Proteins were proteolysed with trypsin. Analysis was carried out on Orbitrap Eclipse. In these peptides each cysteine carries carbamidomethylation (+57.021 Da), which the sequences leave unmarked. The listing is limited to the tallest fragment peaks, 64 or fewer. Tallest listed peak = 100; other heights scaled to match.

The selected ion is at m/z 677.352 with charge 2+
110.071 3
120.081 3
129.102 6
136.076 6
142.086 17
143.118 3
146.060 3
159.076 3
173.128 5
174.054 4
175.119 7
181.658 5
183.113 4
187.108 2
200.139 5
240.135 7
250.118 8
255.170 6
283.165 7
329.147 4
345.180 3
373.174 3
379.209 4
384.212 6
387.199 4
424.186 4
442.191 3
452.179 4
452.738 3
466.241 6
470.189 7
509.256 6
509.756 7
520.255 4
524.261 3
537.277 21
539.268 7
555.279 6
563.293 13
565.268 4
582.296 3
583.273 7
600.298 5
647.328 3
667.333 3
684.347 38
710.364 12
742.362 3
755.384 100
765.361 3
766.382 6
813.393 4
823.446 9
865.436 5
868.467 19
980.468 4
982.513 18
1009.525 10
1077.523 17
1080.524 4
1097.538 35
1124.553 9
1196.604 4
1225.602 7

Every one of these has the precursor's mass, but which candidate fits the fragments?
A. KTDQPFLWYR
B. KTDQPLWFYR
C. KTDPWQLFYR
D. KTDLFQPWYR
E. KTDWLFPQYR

Answer E: KTDWLFPQYR. The number of matched b and y ions is 6 for A, 5 for B, 5 for C, 6 for D and 9 for E.

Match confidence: firm, 99%
Peak identities: immonium F (120.08) | immonium Y (136.08) | y1 (175.12) | b3 (345.18) | b6-H2O++ (387.20) | y3 (466.24) | y4 (563.29) | y5 (710.36) | y6 (823.45) | y7 (1009.53) | y8 (1124.55) | y9 (1225.60)